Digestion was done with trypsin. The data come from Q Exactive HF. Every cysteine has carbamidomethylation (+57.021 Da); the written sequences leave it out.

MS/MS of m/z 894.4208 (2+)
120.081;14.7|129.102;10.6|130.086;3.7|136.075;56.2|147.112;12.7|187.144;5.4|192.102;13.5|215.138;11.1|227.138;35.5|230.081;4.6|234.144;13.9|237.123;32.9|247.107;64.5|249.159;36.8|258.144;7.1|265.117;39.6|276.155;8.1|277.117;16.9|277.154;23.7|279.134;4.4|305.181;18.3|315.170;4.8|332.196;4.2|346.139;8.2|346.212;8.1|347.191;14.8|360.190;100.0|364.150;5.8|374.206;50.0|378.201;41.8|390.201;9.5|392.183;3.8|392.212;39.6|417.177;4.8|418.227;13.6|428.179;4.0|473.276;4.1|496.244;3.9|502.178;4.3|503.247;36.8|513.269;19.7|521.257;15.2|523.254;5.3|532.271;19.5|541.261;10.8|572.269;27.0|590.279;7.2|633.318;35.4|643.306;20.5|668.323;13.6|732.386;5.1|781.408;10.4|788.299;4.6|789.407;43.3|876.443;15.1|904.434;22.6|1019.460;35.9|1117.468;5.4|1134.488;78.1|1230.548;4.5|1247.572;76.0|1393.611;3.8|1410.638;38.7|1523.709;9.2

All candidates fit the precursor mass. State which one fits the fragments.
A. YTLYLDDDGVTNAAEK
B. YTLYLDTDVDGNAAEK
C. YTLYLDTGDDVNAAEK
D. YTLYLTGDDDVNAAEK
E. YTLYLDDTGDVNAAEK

It's A: YTLYLDDDGVTNAAEK.

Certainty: very high, 99%
Peak labels: {"147.112": "y1", "276.155": "y2", "347.191": "y3", "418.227": "y4", "532.271": "y5", "633.318": "y6", "732.386": "y7", "789.407": "y8", "904.434": "y9", "1019.460": "y10", "1134.488": "y11", "1247.572": "y12", "1410.638": "y13", "1523.709": "y14", "265.117": "b2", "378.201": "b3", "541.261": "b4", "129.102": "y1-H2O", "130.086": "y1-NH3", "258.144": "y2-H2O", "1117.468": "y11-NH3", "1230.548": "y12-NH3", "1393.611": "y13-NH3", "247.107": "b2-H2O", "360.190": "b3-H2O", "523.254": "b4-H2O", "237.123": "a2", "513.269": "a4", "187.144": "int TL-CO", "215.138": "int TL", "249.159": "int LY-CO", "277.154": "int LY", "392.183": "int YLD", "136.075": "immonium Y"}